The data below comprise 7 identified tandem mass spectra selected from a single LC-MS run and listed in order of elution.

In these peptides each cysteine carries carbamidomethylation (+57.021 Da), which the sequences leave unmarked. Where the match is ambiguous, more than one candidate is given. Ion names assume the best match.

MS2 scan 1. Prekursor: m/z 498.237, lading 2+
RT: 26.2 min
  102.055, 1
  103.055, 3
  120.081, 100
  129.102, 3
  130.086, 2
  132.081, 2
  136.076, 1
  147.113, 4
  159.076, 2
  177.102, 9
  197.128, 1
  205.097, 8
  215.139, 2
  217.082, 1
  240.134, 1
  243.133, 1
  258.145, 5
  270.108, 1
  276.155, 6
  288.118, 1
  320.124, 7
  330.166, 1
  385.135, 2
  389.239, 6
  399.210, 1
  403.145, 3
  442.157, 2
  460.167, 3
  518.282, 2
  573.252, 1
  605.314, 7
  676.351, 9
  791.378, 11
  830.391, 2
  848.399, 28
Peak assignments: {"imm. E": 102.055, "imm. F": 120.081, "y1-H2O+": 129.102, "y1-NH3+": 130.086, "y1+": 147.113, "int AS": 159.076, "a2+": 177.102, "b2+": 205.097, "int EI-CO": 215.139, "int SE": 217.082, "int EI": 243.133, "y2-H2O+": 258.145, "int ASE-H2O": 270.108, "y2+": 276.155, "int ASE": 288.118, "b3+": 320.124, "y6-NH3++": 330.166, "y3+": 389.239, "int DASE": 403.145, "y4+": 518.282, "y5+": 605.314, "y6+": 676.351, "y7+": 791.378, "y8-H2O+": 830.391, "y8+": 848.399}
Leading candidate: FGDASEIEK (99%)
Theoretical neutral mass: 994.4607 Da
Matched intensity: 92%

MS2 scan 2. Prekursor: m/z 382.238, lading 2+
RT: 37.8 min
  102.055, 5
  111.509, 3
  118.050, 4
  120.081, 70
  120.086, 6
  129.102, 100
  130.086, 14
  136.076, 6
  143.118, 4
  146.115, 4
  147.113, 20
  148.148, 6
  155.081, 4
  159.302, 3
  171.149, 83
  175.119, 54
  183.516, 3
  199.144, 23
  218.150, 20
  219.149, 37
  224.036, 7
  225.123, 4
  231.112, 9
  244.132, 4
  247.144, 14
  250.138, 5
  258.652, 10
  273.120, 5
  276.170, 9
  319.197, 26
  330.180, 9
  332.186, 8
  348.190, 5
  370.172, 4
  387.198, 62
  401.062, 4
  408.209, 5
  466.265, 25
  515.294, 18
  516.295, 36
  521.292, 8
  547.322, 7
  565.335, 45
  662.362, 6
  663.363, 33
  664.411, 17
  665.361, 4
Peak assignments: {"imm. F": 120.081, "y1-H2O+": 129.102, "y1-NH3+": 130.086, "y1+": 147.113, "a2+": 171.149, "b2+": 199.144, "y2+": 218.150, "int VF-CO": 219.149, "y4-NH3++": 225.123, "int VF": 247.144, "y3+": 319.197, "int VFT-H2O": 330.180, "int VFT": 348.190, "y4+": 466.265, "y5-H2O+": 547.322, "y5+": 565.335}
Leading candidate: VVVFTAK (99%)
Theoretical neutral mass: 762.4640 Da
Matched intensity: 59%

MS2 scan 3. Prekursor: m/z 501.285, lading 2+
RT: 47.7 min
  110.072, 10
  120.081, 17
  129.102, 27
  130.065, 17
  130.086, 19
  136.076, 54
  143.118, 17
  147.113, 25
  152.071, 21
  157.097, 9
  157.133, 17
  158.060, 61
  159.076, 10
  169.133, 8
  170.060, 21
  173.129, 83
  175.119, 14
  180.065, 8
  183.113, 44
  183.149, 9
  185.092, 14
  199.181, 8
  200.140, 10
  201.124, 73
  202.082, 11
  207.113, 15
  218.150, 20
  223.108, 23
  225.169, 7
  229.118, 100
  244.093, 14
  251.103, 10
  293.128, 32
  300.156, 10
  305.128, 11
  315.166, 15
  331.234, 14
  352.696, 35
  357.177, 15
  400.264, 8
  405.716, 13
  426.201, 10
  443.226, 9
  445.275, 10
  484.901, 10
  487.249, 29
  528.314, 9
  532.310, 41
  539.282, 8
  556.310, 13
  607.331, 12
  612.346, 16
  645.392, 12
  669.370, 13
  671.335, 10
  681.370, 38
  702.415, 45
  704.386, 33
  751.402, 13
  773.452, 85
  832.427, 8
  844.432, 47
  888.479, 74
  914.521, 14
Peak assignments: {"y1-H2O+": 129.102, "y1-NH3+": 130.086, "y1+": 147.113, "y2-H2O+": 200.140, "a2+": 201.124, "y2+": 218.150, "b2+": 229.118, "int DAG": 244.093, "b3+": 300.156, "int LSN": 315.166, "y3+": 331.234, "b4+": 357.177, "y4+": 445.275, "y5+": 532.310, "b6-H2O+": 539.282, "y6+": 645.392, "b7+": 671.335, "y7+": 702.415, "y8+": 773.452, "y9+": 888.479}
Leading candidate: IDAGLSNIAK (99%)
Theoretical neutral mass: 1000.5553 Da
Matched intensity: 41%

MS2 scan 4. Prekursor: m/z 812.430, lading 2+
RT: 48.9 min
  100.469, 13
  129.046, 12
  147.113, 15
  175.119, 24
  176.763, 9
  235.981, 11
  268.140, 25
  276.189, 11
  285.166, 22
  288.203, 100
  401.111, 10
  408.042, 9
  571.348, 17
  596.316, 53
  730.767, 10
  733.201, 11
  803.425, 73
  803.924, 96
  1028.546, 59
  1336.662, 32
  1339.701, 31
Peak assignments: {"y1+": 175.119, "b2-NH3+": 268.140, "b2+": 285.166, "y2+": 288.203, "b5+": 596.316, "prec-H2O++": 803.425, "prec-NH3++": 803.924, "y10+": 1028.546, "b13+": 1336.662, "y13+": 1339.701}
Leading candidate: QRPVDGLAGAQQDLR (90%)
Theoretical neutral mass: 1622.8489 Da
Matched intensity: 80%

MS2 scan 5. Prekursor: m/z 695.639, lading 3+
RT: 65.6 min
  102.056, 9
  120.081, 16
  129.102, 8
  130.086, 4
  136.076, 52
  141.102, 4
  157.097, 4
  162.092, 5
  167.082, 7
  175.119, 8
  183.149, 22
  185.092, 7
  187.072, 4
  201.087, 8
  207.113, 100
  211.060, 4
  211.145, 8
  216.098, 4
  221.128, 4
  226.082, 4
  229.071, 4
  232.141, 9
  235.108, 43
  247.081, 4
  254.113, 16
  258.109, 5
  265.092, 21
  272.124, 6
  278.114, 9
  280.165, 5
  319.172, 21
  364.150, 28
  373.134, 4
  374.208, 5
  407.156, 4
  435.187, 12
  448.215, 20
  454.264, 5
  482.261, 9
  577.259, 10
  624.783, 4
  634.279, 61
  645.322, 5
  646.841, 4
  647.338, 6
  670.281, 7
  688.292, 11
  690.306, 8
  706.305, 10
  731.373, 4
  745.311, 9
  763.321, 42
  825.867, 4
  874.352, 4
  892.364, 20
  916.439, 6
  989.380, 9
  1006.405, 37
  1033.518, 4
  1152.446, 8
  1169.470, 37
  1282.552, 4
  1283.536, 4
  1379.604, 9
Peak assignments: {"imm. E": 102.056, "imm. F": 120.081, "imm. Y": 136.076, "int PS-CO": 157.097, "int PS-H2O": 167.082, "y1+": 175.119, "int PI-CO": 183.149, "int PS": 185.092, "int EG": 187.072, "int EA": 201.087, "a2+": 207.113, "int PI": 211.145, "y4-NH3++": 216.098, "y2+": 232.141, "b2+": 235.108, "int PSS-H2O": 254.113, "int PSS": 272.124, "int YN": 278.114, "y3+": 319.172, "b3+": 364.150, "int NEE": 373.134, "int PIY": 374.208, "int YNE": 407.156, "b4+": 435.187, "y4+": 448.215, "int PSSPI": 482.261, "y5+": 577.259, "y6+": 634.279, "int PSSPIY": 645.322, "b7-H2O+": 688.292, "y12++": 690.306, "b7+": 706.305, "y7-H2O+": 745.311, "y7+": 763.321, "y15++": 825.867, "y8-H2O+": 874.352, "y8+": 892.364, "b9+": 916.439, "y9-NH3+": 989.380, "y9+": 1006.405, "y10-NH3+": 1152.446, "y10+": 1169.470, "y11+": 1282.552, "y12+": 1379.604}
Leading candidate: SFEAPSSPIYNEEGEESGR (99%)
Theoretical neutral mass: 2083.8971 Da
Matched intensity: 87%

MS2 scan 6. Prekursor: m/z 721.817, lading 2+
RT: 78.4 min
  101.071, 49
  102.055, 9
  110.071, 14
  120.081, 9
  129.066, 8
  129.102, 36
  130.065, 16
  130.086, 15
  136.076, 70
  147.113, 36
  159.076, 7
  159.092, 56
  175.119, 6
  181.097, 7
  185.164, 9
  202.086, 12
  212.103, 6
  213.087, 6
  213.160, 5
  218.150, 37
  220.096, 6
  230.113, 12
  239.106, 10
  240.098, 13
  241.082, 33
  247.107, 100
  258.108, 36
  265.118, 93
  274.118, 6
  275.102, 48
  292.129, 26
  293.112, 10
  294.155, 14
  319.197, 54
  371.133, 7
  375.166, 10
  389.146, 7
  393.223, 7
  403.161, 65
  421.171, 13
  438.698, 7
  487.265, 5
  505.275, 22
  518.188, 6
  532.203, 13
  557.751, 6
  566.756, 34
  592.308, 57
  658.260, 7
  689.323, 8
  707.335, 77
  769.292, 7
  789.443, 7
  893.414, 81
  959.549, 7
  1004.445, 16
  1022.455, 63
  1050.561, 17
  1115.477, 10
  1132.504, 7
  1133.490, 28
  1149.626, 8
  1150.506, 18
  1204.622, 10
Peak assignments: {"imm. Q": 101.071, "a1+": 102.055, "y1-H2O+": 129.102, "y1-NH3+": 130.086, "imm. Y": 136.076, "y1+": 147.113, "imm. W": 159.092, "y2+": 218.150, "int QE-CO": 230.113, "int QE-H2O": 240.098, "int QE": 258.108, "a2+": 265.118, "int SW": 274.118, "b2-H2O+": 275.102, "int YQ": 292.129, "b2+": 293.112, "y3+": 319.197, "int WDS-H2O": 371.133, "int SWT": 375.166, "int WDS": 389.146, "b3-H2O+": 403.161, "b3+": 421.171, "y7-NH3++": 438.698, "y4-H2O+": 487.265, "y4+": 505.275, "int EWDS": 518.188, "b4-H2O+": 532.203, "y9-H2O++": 566.756, "y5+": 592.308, "y6-H2O+": 689.323, "y6+": 707.335, "y7+": 893.414, "y8-H2O+": 1004.445, "y8+": 1022.455, "y9-H2O+": 1132.504, "y9-NH3+": 1133.490, "y9+": 1150.506}
Leading candidate: EYQEWDSWTAK (99%)
Theoretical neutral mass: 1441.6150 Da
Matched intensity: 76%

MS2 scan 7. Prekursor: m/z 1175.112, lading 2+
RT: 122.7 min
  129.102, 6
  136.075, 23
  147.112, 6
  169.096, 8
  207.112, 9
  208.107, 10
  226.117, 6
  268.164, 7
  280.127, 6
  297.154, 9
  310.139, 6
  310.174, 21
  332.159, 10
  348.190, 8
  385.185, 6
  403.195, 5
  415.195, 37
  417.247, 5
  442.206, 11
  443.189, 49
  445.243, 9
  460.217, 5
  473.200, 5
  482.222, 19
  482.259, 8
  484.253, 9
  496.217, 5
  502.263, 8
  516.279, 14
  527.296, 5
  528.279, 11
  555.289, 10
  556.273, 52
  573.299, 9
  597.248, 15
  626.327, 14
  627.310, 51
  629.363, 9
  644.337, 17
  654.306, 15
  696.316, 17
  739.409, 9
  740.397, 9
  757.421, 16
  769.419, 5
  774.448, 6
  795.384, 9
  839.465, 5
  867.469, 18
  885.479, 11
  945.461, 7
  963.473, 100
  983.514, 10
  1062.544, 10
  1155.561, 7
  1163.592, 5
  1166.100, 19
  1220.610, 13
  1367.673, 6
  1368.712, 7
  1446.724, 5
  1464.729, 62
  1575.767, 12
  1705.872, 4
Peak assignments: {"y1-H2O+": 129.102, "imm. Y": 136.075, "y1+": 147.112, "int PA": 169.096, "b2-H2O+": 208.107, "b2+": 226.117, "int VPA": 268.164, "b3-NH3+": 280.127, "b3+": 297.154, "y2+": 310.174, "int PAY": 332.159, "int AYL": 348.190, "int PFGT": 403.195, "b4-H2O+": 442.206, "b4-NH3+": 443.189, "int PAYL": 445.243, "b4+": 460.217, "y4+": 482.222, "int PAVVD": 482.259, "int PFGTV": 502.263, "int PAYLA": 516.279, "b5-H2O+": 555.289, "b5-NH3+": 556.273, "b5+": 573.299, "y5+": 597.248, "b6-H2O+": 626.327, "b6-NH3+": 627.310, "int PAYLAL": 629.363, "b6+": 644.337, "y6+": 696.316, "b7-H2O+": 739.409, "b7-NH3+": 740.397, "b7+": 757.421, "y7+": 795.384, "b8-H2O+": 867.469, "b8+": 885.479, "y9-H2O+": 945.461, "y9+": 963.473, "y10+": 1062.544, "y11+": 1163.592, "prec-H2O++": 1166.100, "y12+": 1220.610, "y13+": 1367.673, "b13-H2O+": 1368.712, "y14-H2O+": 1446.724, "y14+": 1464.729, "y15-NH3+": 1575.767, "y16+": 1705.872}
Leading candidate: QPAYLALQPFGTVPAVVDGDYK (99%)
Theoretical neutral mass: 2348.2052 Da
Matched intensity: 84%
Protein: Glutathione S-transferase F9 (GSTF9, O80852)

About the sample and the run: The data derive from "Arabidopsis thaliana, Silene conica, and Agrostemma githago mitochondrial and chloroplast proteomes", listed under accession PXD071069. Sample details: organism: Arabidopsis thaliana; strain: Col-0; material: purified chloroplasts from rosette leaves; time: about 9 weeks after sowing; medium: potting mix, short day (10 h light); extract: PreOmics iST lysis, S-trap tryptic digest. Proteolytic enzyme: trypsin. Tandem mass spectra were obtained on Q Exactive HF by means of HCD fragmentation.